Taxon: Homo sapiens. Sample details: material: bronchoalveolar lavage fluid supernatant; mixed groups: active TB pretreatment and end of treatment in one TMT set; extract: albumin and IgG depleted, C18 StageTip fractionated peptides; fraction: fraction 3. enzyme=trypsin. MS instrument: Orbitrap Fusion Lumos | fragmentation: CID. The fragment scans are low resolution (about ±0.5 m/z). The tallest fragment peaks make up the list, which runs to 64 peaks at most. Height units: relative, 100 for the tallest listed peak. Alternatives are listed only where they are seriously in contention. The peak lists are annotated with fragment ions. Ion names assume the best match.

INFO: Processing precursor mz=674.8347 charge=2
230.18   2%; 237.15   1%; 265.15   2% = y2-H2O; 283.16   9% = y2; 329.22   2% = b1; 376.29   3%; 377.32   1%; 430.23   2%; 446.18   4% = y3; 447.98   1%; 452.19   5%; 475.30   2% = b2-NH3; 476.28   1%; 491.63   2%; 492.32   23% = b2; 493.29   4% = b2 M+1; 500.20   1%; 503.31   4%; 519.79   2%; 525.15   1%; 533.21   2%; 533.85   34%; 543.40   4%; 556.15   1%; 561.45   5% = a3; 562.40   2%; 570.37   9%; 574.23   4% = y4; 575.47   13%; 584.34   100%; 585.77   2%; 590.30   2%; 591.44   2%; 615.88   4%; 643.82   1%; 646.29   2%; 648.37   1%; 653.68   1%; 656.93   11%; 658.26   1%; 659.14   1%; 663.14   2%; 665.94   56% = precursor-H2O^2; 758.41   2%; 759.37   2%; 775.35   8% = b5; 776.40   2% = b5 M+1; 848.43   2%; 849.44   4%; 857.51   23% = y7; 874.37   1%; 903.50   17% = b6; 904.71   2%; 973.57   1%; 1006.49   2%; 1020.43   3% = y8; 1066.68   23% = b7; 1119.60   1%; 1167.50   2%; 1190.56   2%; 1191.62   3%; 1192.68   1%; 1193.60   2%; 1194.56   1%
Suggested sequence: [TMT6plex]-VYPGEQYTY
Match confidence: 0.99
Theoretical neutral mass: 1347.6550 Da
Mass error: -0.1 ppm
Matched intensity: 42%
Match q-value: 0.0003
Specificity: one end was not made by the enzyme